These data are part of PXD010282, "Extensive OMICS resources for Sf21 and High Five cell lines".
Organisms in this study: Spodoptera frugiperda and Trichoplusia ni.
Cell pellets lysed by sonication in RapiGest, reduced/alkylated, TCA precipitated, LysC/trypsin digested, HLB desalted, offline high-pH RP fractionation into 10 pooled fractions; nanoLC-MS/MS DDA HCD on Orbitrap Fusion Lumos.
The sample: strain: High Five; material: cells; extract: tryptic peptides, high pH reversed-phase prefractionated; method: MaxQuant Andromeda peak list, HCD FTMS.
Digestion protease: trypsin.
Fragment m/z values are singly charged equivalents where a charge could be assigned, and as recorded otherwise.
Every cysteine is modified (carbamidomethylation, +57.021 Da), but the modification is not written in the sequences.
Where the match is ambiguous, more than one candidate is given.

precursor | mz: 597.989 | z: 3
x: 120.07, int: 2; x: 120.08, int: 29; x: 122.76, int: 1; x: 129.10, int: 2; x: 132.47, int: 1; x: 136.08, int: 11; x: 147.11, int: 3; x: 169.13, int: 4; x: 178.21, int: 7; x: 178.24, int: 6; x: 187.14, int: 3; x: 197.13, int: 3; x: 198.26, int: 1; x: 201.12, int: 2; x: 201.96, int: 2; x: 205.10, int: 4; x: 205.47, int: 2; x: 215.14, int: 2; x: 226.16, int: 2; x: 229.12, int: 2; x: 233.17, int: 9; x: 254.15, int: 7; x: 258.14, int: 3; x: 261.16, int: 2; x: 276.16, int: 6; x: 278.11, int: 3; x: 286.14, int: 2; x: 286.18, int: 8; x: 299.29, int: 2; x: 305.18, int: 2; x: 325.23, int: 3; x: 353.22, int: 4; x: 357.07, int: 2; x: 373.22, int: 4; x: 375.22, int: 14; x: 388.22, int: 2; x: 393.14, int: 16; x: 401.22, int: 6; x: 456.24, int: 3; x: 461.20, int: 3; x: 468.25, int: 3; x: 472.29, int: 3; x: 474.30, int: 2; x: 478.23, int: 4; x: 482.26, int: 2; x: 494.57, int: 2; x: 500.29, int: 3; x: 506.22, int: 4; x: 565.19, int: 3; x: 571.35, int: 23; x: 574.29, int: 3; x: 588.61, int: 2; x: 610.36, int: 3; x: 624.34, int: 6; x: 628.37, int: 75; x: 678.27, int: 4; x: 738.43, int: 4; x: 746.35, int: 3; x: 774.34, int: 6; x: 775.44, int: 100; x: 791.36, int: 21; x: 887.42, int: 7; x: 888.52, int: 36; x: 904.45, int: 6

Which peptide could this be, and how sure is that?
YNDILDGILFGPVVEK (99%)

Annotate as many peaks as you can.
775.44 (y7) | 628.37 (y6) | 888.52 (y8) | 120.08 (Imm-F) | 571.35 (y5) | 791.36 (b7) | 393.14 (b3) | 375.22 (y3) | 136.08 (Imm-Y) | 233.17 (int(LF-CO)) | 286.18 (y5²⁺) | 887.42 (b8-NH3) | 254.15 (int(GPV)) | 401.22 (int(FGPV)) | 774.34 (b7-NH3) | 276.16 (y2) | 904.45 (b8) | 353.22 (int(GPVV)) | 506.22 (b4) | 169.13 (int(PV-CO)) | 205.10 (int(FG)) | 478.23 (a4) | 258.14 (y2-H2O) | 147.11 (y1) | 278.11 (b2) | 456.24 (int(NDIL)) | 610.36 (y6-H2O) | 197.13 (int(PV)) | 286.14 (int(LDG)) | 201.12 (int(DI-CO)) | 229.12 (int(DI)) | 261.16 (int(LF)) | 388.22 (y7²⁺) | 474.30 (y4) | 129.10 (y1-H2O)

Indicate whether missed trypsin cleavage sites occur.
No site was missed.

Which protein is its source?
Carboxylic ester hydrolase (LOC113497344, A0A7E5VX24, Trichoplusia ni), residues 295 to 310.

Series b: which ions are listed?
b2, b3, b4, b7 and b8.

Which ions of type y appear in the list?
y1, y2, y3, y4, y5, y6, y7 and y8.